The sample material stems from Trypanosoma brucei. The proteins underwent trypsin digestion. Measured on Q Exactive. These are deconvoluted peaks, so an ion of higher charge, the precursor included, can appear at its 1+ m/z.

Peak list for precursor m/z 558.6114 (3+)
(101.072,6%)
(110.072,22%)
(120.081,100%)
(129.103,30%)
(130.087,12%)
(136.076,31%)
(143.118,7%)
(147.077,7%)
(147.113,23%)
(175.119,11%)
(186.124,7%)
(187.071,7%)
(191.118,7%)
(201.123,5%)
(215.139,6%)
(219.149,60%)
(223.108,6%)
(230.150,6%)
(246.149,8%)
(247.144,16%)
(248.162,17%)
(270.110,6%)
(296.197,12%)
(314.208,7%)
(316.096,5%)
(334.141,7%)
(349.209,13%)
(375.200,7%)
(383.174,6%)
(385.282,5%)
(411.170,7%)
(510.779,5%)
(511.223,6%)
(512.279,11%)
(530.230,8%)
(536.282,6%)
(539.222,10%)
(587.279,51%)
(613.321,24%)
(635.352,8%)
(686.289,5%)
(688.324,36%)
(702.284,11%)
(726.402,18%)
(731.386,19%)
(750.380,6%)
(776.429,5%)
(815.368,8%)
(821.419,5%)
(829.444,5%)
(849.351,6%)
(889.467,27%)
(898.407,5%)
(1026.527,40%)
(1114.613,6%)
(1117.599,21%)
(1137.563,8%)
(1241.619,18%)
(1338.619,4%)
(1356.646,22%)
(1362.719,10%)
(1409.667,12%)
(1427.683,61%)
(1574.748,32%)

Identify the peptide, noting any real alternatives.
VFADSQHYITYTTK
How sure: high, 99%

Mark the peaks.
[(101.072, "imm. Q"), (110.072, "imm. H"), (120.081, "imm. F"), (129.103, "y1-H2O"), (130.087, "y1-NH3"), (136.076, "imm. Y"), (147.113, "y1"), (187.071, "internal AD"), (215.139, "internal IT"), (219.149, "a2"), (230.150, "y2-H2O"), (247.144, "b2"), (248.162, "y2"), (334.141, "internal FAD"), (349.209, "y3"), (613.321, "y5"), (726.402, "y6"), (889.467, "y7"), (1026.527, "y8"), (1137.563, "y9-NH3"), (1241.619, "y10"), (1356.646, "y11"), (1409.667, "y12-H2O"), (1427.683, "y12"), (1574.748, "y13")]

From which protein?
Immunodominant antigen, putative (Tb07.5F10.700, Q57UM8), residues 37 to 50.

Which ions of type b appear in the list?
b2.